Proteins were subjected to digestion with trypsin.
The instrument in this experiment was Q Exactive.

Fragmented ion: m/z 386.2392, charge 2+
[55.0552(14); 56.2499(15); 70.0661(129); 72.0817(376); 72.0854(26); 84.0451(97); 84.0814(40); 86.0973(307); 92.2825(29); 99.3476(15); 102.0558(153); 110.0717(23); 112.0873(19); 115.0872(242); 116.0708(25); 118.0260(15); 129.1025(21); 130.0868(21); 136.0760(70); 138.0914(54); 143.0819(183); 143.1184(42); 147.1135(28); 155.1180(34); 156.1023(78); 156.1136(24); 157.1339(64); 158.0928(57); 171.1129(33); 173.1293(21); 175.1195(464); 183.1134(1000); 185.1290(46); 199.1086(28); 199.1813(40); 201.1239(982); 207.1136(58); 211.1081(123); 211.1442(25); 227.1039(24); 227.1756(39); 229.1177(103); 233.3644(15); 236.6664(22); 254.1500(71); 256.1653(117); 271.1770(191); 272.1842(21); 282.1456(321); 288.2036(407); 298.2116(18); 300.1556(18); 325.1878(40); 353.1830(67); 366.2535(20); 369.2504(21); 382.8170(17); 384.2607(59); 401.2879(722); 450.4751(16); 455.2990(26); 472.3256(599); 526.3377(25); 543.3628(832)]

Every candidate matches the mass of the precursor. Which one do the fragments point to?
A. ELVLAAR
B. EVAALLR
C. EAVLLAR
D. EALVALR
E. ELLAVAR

EVAALLR, choice B. Series b and y, matched ions: 1 for A, 9 for B, 4 for C, 2 for D and 1 for E.

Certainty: high
Interpreted peaks: 72.08: imm(V) | 84.05: imm(E-H2O) | 86.10: imm(L/I) | 102.06: a1 | 112.09: imm(R-NH3) | 115.09: int AA-CO | 143.08: int AA | 143.12: int VA-CO | 157.13: int AL-CO | 158.09: y1-NH3 | 171.11: int VA | 175.12: y1 | 185.13: int AL | 199.18: int LL-CO | 201.12: a2 | 211.11: b2-H2O | 227.18: int LL | 229.12: b2 | 236.67: y4++ | 256.17: int AAL | 271.18: y2-NH3 | 272.18: y5++ | 282.15: b3-H2O | 288.20: y2 | 298.21: int ALL | 300.16: b3 | 353.18: b4-H2O | 369.25: int AALL | 384.26: y3-NH3 | 401.29: y3 | 455.30: y4-NH3 | 472.33: y4 | 526.34: y5-NH3 | 543.36: y5